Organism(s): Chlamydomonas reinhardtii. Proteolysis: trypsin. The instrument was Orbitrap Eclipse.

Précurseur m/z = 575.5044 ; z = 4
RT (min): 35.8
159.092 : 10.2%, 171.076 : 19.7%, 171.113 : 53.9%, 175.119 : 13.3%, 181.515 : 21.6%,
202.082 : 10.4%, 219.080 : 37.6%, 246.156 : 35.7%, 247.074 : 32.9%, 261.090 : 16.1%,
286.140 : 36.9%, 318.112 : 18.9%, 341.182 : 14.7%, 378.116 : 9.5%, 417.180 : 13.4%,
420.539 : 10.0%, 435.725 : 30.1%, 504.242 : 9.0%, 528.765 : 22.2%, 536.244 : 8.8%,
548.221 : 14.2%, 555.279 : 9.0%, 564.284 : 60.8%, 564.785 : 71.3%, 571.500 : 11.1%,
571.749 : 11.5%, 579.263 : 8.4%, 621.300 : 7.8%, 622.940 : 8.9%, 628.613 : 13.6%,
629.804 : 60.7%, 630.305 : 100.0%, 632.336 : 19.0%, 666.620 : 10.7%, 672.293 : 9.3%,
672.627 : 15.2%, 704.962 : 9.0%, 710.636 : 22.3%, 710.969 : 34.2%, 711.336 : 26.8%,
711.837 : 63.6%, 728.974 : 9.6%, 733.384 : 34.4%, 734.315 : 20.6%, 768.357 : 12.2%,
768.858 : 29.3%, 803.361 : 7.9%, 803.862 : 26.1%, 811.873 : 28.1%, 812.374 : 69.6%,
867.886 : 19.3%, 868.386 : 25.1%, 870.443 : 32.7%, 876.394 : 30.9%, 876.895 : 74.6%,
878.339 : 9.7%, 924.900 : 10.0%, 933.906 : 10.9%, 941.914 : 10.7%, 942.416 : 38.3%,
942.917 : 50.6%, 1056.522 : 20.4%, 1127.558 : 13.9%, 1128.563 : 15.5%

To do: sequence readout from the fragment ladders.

Precursor neutral mass is 2297.988 Da (m/z 575.5044, charge state 4+).

Starting from water plus a proton (19.018), the y series reads from the C-terminus:
y1 175.119: +156.101 = R
y2 246.156: +71.037 = A
y4 504.242: +258.086 = perhaps E + E
y5 632.336: +128.094 = K
y6 733.384: +101.048 = T
y7 870.443: +137.059 = H
y8 1056.522: +186.079 = W
y9 1127.558: +71.036 = A
Last y ion to whole peptide (MH+): 1171.44 = a gap that this step does not resolve

Series: b; read from: N-terminus; start: a proton (1.007):
b2 171.113: +170.106 = a gap (could be A + V, or G + L/I, in either order)
b3 286.140: +115.027 = D
b4 417.180: +131.040 = M
b5 548.221: +131.041 = M
b 878.339: +330.118 = a gap that this step does not resolve

Across the two ladders, b 878.339 to the complement of y 1127.558: 294.11 = a gap (could be F + M(+15.99), or M + Y, in either order)

From these steps alone: {170.106}DMM{330.118}{294.11}AWHTK{258.086}AR.

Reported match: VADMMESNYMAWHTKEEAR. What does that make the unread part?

VA accounts for the 170.106 gap (calc. 170.106).
ESN accounts for the 330.118 gap (calc. 330.118).
YM accounts for the 294.11 gap (calc. 294.104).
EE accounts for the 258.086 gap (calc. 258.085).
Whole peptide: calculated 2297.987 Da, measured 2297.988.

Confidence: confident
Matched peaks:
159.092 → Imm-W
171.113 → b2
175.119 → y1
246.156 → y2
286.140 → b3
318.112 → int ADM
378.116 → int DMM
417.180 → b4
435.725 → y7(2+)
504.242 → y4
528.765 → y8(2+)
548.221 → b5
555.279 → y9-H2O(2+)
564.284 → y9(2+)
564.785 → y9(2+) 13C
629.804 → y10(2+)
632.336 → y5
711.336 → y11(2+)
733.384 → y6
768.357 → y12(2+)
803.361 → y13-NH3(2+)
811.873 → y13(2+)
867.886 → y14-NH3(2+)
868.386 → y14-NH3(2+) 13C
870.443 → y7
876.394 → y14(2+)
878.339 → b8
941.914 → y15(2+)
1056.522 → y8
1127.558 → y9
1128.563 → y9 13C